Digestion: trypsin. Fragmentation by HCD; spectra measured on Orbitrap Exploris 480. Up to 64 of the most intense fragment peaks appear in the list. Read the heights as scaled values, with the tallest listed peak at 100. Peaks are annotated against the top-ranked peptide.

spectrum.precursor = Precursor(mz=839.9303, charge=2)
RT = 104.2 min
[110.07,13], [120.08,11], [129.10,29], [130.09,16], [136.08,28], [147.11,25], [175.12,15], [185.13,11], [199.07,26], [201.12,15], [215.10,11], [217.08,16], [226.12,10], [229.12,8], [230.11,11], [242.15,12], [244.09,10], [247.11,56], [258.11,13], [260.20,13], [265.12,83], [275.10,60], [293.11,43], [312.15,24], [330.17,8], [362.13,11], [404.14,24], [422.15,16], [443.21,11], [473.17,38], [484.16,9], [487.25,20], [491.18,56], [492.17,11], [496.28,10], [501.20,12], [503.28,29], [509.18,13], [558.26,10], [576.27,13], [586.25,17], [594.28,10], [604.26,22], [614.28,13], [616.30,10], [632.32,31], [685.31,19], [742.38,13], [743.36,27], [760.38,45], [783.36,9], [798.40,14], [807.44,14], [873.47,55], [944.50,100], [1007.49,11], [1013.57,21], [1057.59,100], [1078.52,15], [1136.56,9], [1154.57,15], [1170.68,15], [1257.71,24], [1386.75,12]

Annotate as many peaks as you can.
y8 at 944.50, y9 at 1057.59, a2 at 265.12, b2-H2O at 275.10, b4-H2O at 491.18, y7 at 873.47, y6 at 760.38, b2 at 293.11, y5 at 632.32, y1-H2O at 129.10, y4 at 503.28, imm(Y) at 136.08, y6-NH3 at 743.36, ES-H2O internal at 199.07, y1 at 147.11, ESI-H2O internal at 312.15, y11 at 1257.71, b3-H2O at 404.14, b5-H2O at 604.26, b3 at 422.15, ES internal at 217.08, y1-NH3 at 130.09, y10 at 1170.68, SI internal at 201.12, b4 at 509.18, y6-H2O at 742.38, y2 at 260.20, QE internal at 258.11, y12 at 1386.75, IQ internal at 242.15, QENE internal at 501.20, QE-CO internal at 230.11, IA internal at 185.13, EN internal at 244.09, ESI internal at 330.17

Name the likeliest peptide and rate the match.
EYESIIAIQENELK
Assignment confidence: very high, 99%

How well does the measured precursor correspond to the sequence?
Error -0.1 ppm vs. calculated m/z 839.9303.